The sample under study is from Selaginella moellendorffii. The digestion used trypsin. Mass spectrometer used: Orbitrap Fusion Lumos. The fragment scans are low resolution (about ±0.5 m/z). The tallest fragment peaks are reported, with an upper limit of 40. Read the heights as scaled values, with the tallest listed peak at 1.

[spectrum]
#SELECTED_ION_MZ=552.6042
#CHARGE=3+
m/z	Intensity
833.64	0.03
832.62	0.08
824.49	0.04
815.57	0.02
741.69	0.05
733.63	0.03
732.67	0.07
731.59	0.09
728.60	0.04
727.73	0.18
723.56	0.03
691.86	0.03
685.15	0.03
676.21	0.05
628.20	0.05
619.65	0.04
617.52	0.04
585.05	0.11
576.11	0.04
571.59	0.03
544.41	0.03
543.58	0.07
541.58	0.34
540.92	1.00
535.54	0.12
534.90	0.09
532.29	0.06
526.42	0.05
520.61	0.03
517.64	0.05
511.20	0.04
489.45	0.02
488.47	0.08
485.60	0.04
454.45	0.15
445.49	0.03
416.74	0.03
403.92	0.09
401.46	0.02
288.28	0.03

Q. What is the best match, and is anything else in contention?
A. HPAESNSTTNESILR
Chance of being right: 99%

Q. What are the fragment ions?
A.
401.46 → y(3)
403.92 → b(8)-H2O^2
454.45 → b(9)-H2O^2
488.47 → y(4)
489.45 → y(4) iso1
585.05 → b(11)^2
617.52 → y(5)
723.56 → b(7)
731.59 → y(6)
815.57 → y(7)-NH3
824.49 → b(8)
832.62 → y(7)
833.64 → y(7) iso1

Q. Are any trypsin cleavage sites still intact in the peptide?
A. Missed sites: 0.